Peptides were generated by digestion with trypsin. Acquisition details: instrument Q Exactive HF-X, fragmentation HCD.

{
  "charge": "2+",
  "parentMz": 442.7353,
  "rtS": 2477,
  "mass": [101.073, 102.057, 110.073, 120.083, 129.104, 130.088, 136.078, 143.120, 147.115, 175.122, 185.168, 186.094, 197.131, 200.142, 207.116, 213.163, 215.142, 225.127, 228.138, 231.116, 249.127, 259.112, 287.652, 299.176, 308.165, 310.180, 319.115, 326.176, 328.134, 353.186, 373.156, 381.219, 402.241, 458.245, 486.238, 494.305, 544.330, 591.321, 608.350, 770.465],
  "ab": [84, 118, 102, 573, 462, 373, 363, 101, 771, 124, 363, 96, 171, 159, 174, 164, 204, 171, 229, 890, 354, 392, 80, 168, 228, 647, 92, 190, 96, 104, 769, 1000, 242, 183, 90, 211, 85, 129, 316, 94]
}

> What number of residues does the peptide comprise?
7 amino acid residues.

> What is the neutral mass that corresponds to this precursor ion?
883.456 Da, from (m/z − 1.00728) × 2.

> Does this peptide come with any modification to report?
The answer is no.

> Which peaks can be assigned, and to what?
147.115	y1+ +K
310.180	y2+ +Y
381.219	y3+ +A
494.305	y4+ +I
608.350	y5+ +N
129.104	y1-H2O+
130.088	y1-NH3+
591.321	y5-NH3+
259.112	b2-H2O+
373.156	b3-H2O+
486.238	b4-H2O+
102.057	a1+
249.127	a2+
200.142	internal NI-CO
228.138	internal NI
299.176	internal NIA
120.083	imm F
136.078	imm Y

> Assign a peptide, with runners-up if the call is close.
EFNIAYK
Estimated confidence: 0.99

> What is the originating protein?
Putative transcriptional regulator, Fnr family (BTBSAS_40016, A0A2X0QEI4, Brochothrix thermosphacta), residues 56 to 62; it is shared, with other genes numbering 1.